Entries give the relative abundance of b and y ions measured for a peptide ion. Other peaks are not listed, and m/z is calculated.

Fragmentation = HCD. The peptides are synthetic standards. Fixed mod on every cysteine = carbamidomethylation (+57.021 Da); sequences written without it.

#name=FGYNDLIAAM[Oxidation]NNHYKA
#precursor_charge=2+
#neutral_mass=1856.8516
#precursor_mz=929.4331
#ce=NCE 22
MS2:
    x=218.150, intensity=12, id=y2
    x=381.213, intensity=14, id=y3
    x=482.203, intensity=10, id=b4
    x=518.272, intensity=7, id=y4
    x=597.230, intensity=19, id=b5
    x=632.315, intensity=9, id=y5
    x=710.314, intensity=27, id=b6
    x=745.856, intensity=20, id=y13^2
    x=746.358, intensity=18, id=y6
    x=823.398, intensity=28, id=b7
    x=827.388, intensity=14, id=y14^2
    x=855.899, intensity=8, id=y15^2
    x=884.909, intensity=52, id=b15^2
    x=893.393, intensity=25, id=y7
    x=894.436, intensity=17, id=b8
    x=964.431, intensity=40, id=y8
    x=1035.468, intensity=100, id=y9
    x=1148.552, intensity=38, id=y10
    x=1261.636, intensity=17, id=y11
END

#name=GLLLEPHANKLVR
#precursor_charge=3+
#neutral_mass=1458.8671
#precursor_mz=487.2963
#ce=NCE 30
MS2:
    x=171.113, intensity=18, id=b2
    x=175.119, intensity=6, id=y1
    x=274.187, intensity=1, id=y2
    x=284.197, intensity=10, id=b3
    x=387.271, intensity=2, id=y3
    x=419.256, intensity=27, id=y7^2
    x=467.783, intensity=100, id=y8^2
    x=532.304, intensity=14, id=y9^2
    x=588.846, intensity=36, id=y10^2
    x=629.409, intensity=6, id=y5
    x=645.388, intensity=38, id=y11^2
    x=700.446, intensity=17, id=y6
    x=837.505, intensity=7, id=y7
    x=934.558, intensity=16, id=y8
    x=1063.601, intensity=3, id=y9
END

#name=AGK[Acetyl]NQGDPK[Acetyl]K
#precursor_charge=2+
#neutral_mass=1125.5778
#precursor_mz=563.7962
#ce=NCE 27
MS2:
    x=129.066, intensity=3, id=b2
    x=147.113, intensity=34, id=y1
    x=299.171, intensity=60, id=b3
    x=317.218, intensity=3, id=y2
    x=413.214, intensity=23, id=b4
    x=414.271, intensity=100, id=y3
    x=499.767, intensity=36, id=y8^2
    x=528.278, intensity=20, id=y9^2
    x=529.298, intensity=10, id=y4
    x=541.273, intensity=18, id=b5
    x=586.320, intensity=56, id=y5
    x=598.294, intensity=2, id=b6
    x=713.321, intensity=32, id=b7
    x=714.378, intensity=24, id=y6
    x=828.421, intensity=76, id=y7
    x=980.480, intensity=17, id=b9
END

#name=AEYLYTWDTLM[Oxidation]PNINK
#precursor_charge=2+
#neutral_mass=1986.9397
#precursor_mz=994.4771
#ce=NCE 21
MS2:
    x=147.113, intensity=3, id=y1
    x=201.087, intensity=5, id=b2
    x=261.156, intensity=24, id=y2
    x=364.150, intensity=38, id=b3
    x=374.240, intensity=5, id=y3
    x=477.234, intensity=32, id=b4
    x=488.283, intensity=2, id=y4
    x=585.336, intensity=100, id=y5
    x=624.308, intensity=1, id=y10^2
    x=640.298, intensity=24, id=b5
    x=674.832, intensity=1, id=y11^2
    x=732.371, intensity=31, id=y6
    x=741.345, intensity=18, id=b6
    x=756.364, intensity=4, id=y12^2
    x=812.906, intensity=7, id=y13^2
    x=845.455, intensity=11, id=y7
    x=894.437, intensity=10, id=y14^2
    x=927.425, intensity=9, id=b7
    x=946.503, intensity=16, id=y8
    x=1042.452, intensity=6, id=b8
    x=1061.530, intensity=41, id=y9
    x=1143.499, intensity=5, id=b9
    x=1247.609, intensity=40, id=y10
    x=1256.583, intensity=9, id=b10
    x=1348.657, intensity=57, id=y11
    x=1403.619, intensity=28, id=b11
    x=1511.720, intensity=36, id=y12
    x=1624.804, intensity=4, id=y13
    x=1727.799, intensity=7, id=b14
END

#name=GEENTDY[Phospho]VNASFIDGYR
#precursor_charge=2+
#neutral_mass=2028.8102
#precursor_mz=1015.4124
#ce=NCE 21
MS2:
    x=175.119, intensity=28, id=y1
    x=338.182, intensity=7, id=y2
    x=395.204, intensity=48, id=y3
    x=430.157, intensity=10, id=b4
    x=510.231, intensity=65, id=y4
    x=531.205, intensity=25, id=b5
    x=623.315, intensity=37, id=y5
    x=646.231, intensity=9, id=b6
    x=770.383, intensity=48, id=y6
    x=857.415, intensity=94, id=y7
    x=857.859, intensity=22, id=y14^2
    x=889.261, intensity=21, id=b7
    x=922.380, intensity=27, id=y15^2
    x=928.452, intensity=50, id=y8
    x=988.330, intensity=42, id=b8
    x=1042.495, intensity=100, id=y9
    x=1102.372, intensity=11, id=b9
    x=1141.564, intensity=52, id=y10
    x=1173.410, intensity=41, id=b10
    x=1260.442, intensity=8, id=b11
    x=1384.593, intensity=23, id=y11
    x=1407.510, intensity=8, id=b12
    x=1499.620, intensity=31, id=y12
    x=1520.594, intensity=18, id=b13
    x=1600.668, intensity=21, id=y13
END

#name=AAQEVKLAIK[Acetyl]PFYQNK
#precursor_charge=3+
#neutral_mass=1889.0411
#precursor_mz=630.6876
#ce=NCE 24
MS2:
    x=143.081, intensity=3, id=b2
    x=147.113, intensity=2, id=y1
    x=271.140, intensity=3, id=b3
    x=398.703, intensity=26, id=y6^2
    x=400.183, intensity=6, id=b4
    x=483.756, intensity=11, id=y7^2
    x=499.251, intensity=3, id=b5
    x=540.298, intensity=2, id=y8^2
    x=547.832, intensity=9, id=b10^2
    x=552.278, intensity=3, id=y4
    x=696.406, intensity=3, id=y11^2
    x=699.346, intensity=2, id=y5
    x=740.430, intensity=7, id=b7
    x=745.940, intensity=11, id=y12^2
    x=796.399, intensity=100, id=y6
    x=810.461, intensity=15, id=y13^2
    x=811.467, intensity=13, id=b8
    x=874.491, intensity=10, id=y14^2
    x=924.551, intensity=21, id=b9
    x=966.504, intensity=7, id=y7
    x=1094.657, intensity=9, id=b10
END